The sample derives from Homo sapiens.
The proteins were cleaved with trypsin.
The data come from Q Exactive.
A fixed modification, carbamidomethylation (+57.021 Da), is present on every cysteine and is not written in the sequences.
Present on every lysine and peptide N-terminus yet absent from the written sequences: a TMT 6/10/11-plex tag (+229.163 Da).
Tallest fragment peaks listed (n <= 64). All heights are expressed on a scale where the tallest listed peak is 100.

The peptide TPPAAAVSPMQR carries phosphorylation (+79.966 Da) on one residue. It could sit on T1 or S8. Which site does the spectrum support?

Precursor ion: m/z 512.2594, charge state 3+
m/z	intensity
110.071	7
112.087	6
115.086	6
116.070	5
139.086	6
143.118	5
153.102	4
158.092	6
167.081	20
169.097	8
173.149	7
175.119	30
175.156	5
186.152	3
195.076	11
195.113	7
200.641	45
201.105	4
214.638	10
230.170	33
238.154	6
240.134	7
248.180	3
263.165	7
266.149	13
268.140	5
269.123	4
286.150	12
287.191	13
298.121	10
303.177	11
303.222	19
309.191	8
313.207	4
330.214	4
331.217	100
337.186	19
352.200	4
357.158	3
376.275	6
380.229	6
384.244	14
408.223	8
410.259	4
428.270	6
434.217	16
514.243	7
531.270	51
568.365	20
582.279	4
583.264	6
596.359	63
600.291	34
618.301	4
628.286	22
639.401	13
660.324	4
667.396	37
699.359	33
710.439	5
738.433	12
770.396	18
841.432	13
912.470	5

The modification must be on S8, not on T1, to fit b1 at 331.217, b4 at 596.359 and b5 at 667.396. So it is S8: TPPAAAVS[+79.9663]PMQR.

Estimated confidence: very strong
Identified fragments: Imm-R-NH3 112.09 | y1-NH3 158.09 | internal-PA 169.10 | y1 175.12 | internal-PP 195.11 | tag ion 230.17 | internal-PAA 240.13 | internal-PPA 266.15 | y2-NH3 286.15 | y2 303.18 | a1 303.22 | b1 331.22 | internal-PPAA 337.19 | internal-PMQ 357.16 | internal-PPAAA 408.22 | b2-H2O 410.26 | b2 428.27 | y3 434.22 | y4-NH3 514.24 | y4 531.27 | a4 568.37 | b4 596.36 | y5-H3PO4 600.29 | a5 639.40 | b5 667.40 | y6-H3PO4 699.36 | a6 710.44 | b6 738.43 | y7-H3PO4 770.40 | y8-H3PO4 841.43 | y9-H3PO4 912.47